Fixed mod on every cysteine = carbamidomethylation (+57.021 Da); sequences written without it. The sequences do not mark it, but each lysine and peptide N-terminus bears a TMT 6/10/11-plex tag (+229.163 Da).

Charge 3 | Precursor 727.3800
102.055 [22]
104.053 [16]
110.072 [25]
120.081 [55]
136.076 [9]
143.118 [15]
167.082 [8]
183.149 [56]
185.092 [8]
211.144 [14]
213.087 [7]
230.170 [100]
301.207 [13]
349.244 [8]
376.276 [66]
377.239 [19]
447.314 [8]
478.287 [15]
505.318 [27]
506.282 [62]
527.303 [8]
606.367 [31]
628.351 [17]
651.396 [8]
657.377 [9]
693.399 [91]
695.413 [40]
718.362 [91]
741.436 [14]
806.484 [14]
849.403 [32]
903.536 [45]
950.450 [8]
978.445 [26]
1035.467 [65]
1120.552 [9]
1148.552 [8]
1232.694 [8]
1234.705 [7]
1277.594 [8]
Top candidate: FEPDMEGLEPISTEK
Reliability: secure
PTMs: only the fixed ones; Elemental formula: C91[13C]8H156N18[15N]2O32S; Matched intensity: 83%; Cleavages seen: 13 of 14; Protein: Cardiomyopathy-associated protein 5 (Cmya5, Q70KF4); Residues: 451-465; Species: Mus musculus; Residues whose order the peaks leave open: P3-D4
Peak annotations:
102.055 [22] = Imm-E
104.053 [16] = Imm-M
110.072 [25] = ?
120.081 [55] = Imm-F
136.076 [9] = ?
143.118 [15] = ?
167.082 [8] = ?
183.149 [56] = PI-CO internal
185.092 [8] = PD-CO internal
211.144 [14] = PI internal
213.087 [7] = PD internal
230.170 [100] = tag ion
301.207 [13] = ?
349.244 [8] = a1
376.276 [66] = y1
377.239 [19] = b1
447.314 [8] = ?
478.287 [15] = a2
505.318 [27] = y2
506.282 [62] = b2
527.303 [8] = ?
606.367 [31] = y3
628.351 [17] = ?
651.396 [8] = ?
657.377 [9] = ?
693.399 [91] = y4
695.413 [40] = ?
718.362 [91] = b4
741.436 [14] = ?
806.484 [14] = y5
849.403 [32] = b5
903.536 [45] = y6
950.450 [8] = a6
978.445 [26] = b6
1035.467 [65] = b7
1120.552 [9] = a8
1148.552 [8] = b8
1232.694 [8] = ?
1234.705 [7] = ?
1277.594 [8] = b9

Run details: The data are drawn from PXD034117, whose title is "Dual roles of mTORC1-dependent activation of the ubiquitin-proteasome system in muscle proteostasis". Species of origin: Mus musculus. Sample details: material: skeletal muscle. The digestion used trypsin. Spectra were acquired on Q Exactive HF.